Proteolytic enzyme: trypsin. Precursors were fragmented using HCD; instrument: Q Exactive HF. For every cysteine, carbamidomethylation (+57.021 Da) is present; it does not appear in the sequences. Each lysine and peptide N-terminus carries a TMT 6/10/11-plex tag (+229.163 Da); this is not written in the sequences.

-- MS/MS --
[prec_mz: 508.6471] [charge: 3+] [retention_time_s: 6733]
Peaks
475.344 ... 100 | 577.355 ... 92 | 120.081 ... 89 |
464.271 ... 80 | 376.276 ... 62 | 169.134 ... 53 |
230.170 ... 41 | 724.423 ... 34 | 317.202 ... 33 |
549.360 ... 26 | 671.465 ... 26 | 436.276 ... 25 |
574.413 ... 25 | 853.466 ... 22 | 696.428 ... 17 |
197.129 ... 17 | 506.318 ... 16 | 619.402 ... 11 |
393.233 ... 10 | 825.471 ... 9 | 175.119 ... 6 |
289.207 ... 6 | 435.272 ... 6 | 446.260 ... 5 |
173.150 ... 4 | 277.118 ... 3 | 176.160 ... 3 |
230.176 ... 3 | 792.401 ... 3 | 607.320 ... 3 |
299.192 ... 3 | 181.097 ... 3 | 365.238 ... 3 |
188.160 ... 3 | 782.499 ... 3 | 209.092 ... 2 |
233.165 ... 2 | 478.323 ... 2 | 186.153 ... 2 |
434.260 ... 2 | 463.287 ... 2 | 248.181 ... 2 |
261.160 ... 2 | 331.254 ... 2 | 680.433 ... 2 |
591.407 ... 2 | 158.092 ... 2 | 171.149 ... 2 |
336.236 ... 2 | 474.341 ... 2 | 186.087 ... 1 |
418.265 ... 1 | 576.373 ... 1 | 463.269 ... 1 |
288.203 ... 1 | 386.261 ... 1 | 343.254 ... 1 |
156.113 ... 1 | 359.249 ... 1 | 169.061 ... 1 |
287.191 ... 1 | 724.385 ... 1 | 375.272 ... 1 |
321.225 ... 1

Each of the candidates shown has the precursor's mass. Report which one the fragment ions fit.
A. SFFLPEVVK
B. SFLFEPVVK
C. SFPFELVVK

Answer: B (SFLFEPVVK). Matches (b and y ions) = 6 for A, 10 for B and 5 for C.

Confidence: near certain
Peak annotations: 120.08 (imm. F), 169.13 (internal-PV-CO), 197.13 (internal-PV), 230.17 (tag ion), 233.17 (internal-FL-CO), 261.16 (internal-FL), 277.12 (internal-FE), 289.21 (a_1), 317.20 (b_1), 336.24 (y_4 2+), 359.25 (y_1-NH3), 376.28 (y_1), 436.28 (a_2), 446.26 (b_2-H2O), 464.27 (b_2), 475.34 (y_2), 549.36 (a_3), 574.41 (y_3), 577.36 (b_3), 671.47 (y_4), 696.43 (a_4), 724.42 (b_4), 782.50 (y_5-H2O), 825.47 (a_5), 853.47 (b_5)